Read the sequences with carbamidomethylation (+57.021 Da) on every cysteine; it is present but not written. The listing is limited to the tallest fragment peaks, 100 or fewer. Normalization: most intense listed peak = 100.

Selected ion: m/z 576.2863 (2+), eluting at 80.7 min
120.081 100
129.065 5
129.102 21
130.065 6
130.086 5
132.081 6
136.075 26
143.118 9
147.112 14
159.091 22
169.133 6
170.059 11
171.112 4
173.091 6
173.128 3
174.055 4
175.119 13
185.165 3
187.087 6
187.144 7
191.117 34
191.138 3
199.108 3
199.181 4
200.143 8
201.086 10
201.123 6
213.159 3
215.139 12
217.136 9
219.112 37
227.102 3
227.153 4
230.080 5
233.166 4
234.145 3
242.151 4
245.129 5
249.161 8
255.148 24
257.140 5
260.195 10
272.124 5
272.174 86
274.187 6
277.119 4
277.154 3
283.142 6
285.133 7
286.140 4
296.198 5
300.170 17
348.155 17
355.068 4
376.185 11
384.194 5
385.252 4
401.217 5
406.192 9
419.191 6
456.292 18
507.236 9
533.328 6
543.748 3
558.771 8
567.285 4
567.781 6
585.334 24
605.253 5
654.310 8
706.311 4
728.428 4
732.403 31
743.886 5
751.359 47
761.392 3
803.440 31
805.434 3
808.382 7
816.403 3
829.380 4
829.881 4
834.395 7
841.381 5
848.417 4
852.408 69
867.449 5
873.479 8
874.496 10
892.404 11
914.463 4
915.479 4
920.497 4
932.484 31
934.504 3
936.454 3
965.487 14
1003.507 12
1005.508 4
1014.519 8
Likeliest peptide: WITPFTSGDK [secure]
Formula: C54H78N12O16
Backbone bonds with an ion: 7 of 9
Protein: Short-chain specific acyl-CoA dehydrogenase, mitochondrial (Acads, G3HI59)
Taxon: Cricetulus griseus
Observed mass: 1150.558 Da
Stretches of unproven order: S7-D9
Identified fragments: 147.112 (y1) | 406.192 (y4) | 507.236 (y5) | 654.310 (y6) | 751.359 (y7) | 376.185 (y7^2) | 852.408 (y8) | 965.487 (y9) | 300.170 (b2) | 401.217 (b3) | 129.102 (y1-H2O) | 130.086 (y1-NH3) | 834.395 (y8-H2O) | 272.174 (a2) | 567.285 (prec-H2O^2) | 567.781 (prec-NH3^2) | 605.253 (PFTSGD internal) | 120.081 (imm. F) | 159.091 (imm. W)

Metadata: The sample was sourced from Cricetulus griseus. Proteolysis: trypsin. Setup: Orbitrap Eclipse, HCD.